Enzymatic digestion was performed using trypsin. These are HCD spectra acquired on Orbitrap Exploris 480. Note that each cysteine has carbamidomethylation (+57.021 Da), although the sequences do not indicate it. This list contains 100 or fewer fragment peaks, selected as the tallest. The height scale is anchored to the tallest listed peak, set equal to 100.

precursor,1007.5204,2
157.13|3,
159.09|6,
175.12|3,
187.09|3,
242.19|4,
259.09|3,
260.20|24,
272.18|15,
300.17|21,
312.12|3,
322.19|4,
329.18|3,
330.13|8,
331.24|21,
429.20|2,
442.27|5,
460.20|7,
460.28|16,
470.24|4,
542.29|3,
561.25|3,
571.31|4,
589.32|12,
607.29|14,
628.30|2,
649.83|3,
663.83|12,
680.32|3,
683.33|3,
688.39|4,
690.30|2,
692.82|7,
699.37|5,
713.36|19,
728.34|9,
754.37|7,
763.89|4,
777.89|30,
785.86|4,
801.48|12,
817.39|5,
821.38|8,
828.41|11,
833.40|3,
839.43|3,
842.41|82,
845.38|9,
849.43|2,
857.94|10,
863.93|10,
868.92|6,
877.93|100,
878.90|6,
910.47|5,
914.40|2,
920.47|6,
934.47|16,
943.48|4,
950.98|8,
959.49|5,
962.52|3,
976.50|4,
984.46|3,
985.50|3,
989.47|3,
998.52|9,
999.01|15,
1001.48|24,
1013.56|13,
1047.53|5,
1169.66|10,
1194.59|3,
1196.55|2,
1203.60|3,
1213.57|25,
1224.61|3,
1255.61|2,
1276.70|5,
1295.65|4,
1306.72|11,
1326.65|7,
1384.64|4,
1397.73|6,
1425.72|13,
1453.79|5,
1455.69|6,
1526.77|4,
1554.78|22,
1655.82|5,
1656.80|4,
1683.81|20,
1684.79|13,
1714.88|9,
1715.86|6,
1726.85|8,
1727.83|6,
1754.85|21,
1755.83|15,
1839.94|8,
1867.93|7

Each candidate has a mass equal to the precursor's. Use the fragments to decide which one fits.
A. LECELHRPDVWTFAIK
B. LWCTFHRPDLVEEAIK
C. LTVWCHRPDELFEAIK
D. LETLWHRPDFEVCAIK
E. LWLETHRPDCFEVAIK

B = LWCTFHRPDLVEEAIK.

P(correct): 99%
Explained peaks: 260.20 is y2, 331.24 is y3, 460.28 is y4, 589.32 is y5, 688.39 is y6, 801.48 is y7, 1013.56 is y9, 1169.66 is y10, 1306.72 is y11, 1453.79 is y12, 1714.88 is y14, 857.94 is y14++, 950.98 is y15++, 300.17 is b2, 460.20 is b3, 561.25 is b4, 845.38 is b6, 1001.48 is b7, 1213.57 is b9, 607.29 is b9++, 1326.65 is b10, 663.83 is b10++, 1425.72 is b11, 713.36 is b11++, 777.89 is b12++, 1683.81 is b13, 842.41 is b13++, 1754.85 is b14, 877.93 is b14++, 1867.93 is b15, 934.47 is b15++, 242.19 is y2-H2O, 442.27 is y4-H2O, 571.31 is y5-H2O, 849.43 is y14-NH3++, 984.46 is b7-NH3, 1196.55 is b9-NH3, 833.40 is b13-H2O++, 868.92 is b14-H2O++, 272.18 is a2, 817.39 is a6, 1397.73 is a11, 1655.82 is a13, 1726.85 is a14, 1839.94 is a15, 998.52 is p-H2O++, 999.01 is p-NH3++, 259.09 is EE internal, 312.12 is EEA-H2O internal, 330.13 is EEA internal, 429.20 is VEEA internal, 542.29 is TFHR internal, 683.33 is PDLVEE internal, 159.09 is immonium W